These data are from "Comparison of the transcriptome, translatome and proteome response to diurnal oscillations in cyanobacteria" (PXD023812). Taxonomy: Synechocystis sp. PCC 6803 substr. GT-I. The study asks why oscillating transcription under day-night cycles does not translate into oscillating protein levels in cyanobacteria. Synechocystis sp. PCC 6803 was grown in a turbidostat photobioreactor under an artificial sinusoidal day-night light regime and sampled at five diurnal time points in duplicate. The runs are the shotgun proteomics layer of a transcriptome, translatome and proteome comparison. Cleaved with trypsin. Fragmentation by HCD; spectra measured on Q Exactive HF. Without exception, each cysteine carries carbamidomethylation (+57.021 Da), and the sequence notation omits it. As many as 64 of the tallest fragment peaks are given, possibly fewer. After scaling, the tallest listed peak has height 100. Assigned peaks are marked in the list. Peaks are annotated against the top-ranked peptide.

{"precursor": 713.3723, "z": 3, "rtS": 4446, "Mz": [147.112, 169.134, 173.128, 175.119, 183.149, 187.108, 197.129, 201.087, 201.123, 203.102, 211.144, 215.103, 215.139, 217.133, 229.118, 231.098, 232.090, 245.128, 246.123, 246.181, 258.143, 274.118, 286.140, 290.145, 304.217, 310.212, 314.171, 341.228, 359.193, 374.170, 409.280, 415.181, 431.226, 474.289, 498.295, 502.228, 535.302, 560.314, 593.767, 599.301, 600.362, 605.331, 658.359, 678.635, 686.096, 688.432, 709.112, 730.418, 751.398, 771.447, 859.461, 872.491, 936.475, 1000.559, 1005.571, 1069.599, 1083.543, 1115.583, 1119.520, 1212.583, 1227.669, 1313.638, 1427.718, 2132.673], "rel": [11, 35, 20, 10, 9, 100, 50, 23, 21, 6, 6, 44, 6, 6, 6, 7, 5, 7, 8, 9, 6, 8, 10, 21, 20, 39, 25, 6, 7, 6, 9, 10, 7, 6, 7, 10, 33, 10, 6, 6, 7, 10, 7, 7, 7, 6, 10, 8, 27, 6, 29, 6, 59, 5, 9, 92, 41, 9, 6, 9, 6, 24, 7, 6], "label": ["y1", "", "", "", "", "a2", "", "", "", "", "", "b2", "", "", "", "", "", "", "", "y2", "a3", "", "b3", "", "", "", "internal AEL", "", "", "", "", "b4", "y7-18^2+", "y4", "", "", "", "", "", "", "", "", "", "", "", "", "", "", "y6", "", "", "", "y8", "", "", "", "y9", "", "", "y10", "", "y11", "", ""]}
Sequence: DVAELLALTEFGQNYDIVK [high]
Calculated monoisotopic mass: 2137.0943 Da
Mass error: +0.4 ppm
Explained intensity: 37%
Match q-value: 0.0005
Source protein: Uncharacterized protein slr0889 (slr0889, P73577)
Position in protein: 159-177
Observed mass: 2137.095 Da
Order not shown by the fragments: D1-V2, L5-L8, G12-Q13, N14-Y15, D16-I17